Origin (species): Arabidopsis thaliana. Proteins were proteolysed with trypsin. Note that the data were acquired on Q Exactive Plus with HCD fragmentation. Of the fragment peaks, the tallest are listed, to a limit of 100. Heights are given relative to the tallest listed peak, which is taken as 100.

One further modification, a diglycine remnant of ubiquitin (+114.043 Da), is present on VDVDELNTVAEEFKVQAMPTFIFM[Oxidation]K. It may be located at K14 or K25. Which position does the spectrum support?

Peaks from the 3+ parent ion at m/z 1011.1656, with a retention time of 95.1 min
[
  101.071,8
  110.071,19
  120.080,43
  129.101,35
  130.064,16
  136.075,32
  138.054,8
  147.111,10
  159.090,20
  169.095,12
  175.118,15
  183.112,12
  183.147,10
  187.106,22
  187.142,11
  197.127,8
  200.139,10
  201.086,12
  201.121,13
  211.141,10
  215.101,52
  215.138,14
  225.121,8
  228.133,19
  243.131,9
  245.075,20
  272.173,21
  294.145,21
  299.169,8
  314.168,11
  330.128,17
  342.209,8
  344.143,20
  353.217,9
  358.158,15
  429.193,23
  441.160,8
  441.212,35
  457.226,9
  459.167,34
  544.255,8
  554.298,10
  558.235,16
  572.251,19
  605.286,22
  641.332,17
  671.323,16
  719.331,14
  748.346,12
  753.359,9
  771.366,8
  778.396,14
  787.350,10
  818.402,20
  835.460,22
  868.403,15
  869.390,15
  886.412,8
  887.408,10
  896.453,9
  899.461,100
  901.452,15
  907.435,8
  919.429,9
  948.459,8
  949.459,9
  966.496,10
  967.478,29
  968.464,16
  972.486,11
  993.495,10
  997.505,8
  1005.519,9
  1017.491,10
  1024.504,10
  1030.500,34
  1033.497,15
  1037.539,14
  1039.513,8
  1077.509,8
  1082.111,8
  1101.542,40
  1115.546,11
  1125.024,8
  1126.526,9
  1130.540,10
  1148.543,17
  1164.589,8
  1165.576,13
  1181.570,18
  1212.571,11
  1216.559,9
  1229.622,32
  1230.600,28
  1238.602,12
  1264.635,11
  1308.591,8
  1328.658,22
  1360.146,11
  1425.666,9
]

VDVDELNTVAEEFK[GG]VQAMPTFIFM[Oxidation]K, with K14 as the site. The modification must be on K14, not on K25, to fit y3 at 441.212, y7 at 899.461 and y9 at 1101.542.

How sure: 99%
Interpreted peaks:
y1 147.111
y2 294.145
y3 441.212
y4 554.298
y7 899.461
y8 1030.500
y9 1101.542
y11 1328.658
b2 215.101
b3 314.168
b4 429.193
b5 558.235
b6 671.323
b8 886.412
y1-H2O 129.101
y7-CH4SO 835.460
y9-CH4SO 1037.539
y10-NH3 1212.571
b8-H2O 868.403
b8-NH3 869.390
a2 187.106
internal VQA 299.169
internal DVD 330.128
internal VDE 344.143
internal DEL 358.158
internal VDEL 457.226
internal DVDE 459.167
internal PTFIFM[Oxidation] 753.359
imm(Q) 101.071
imm(F) 120.080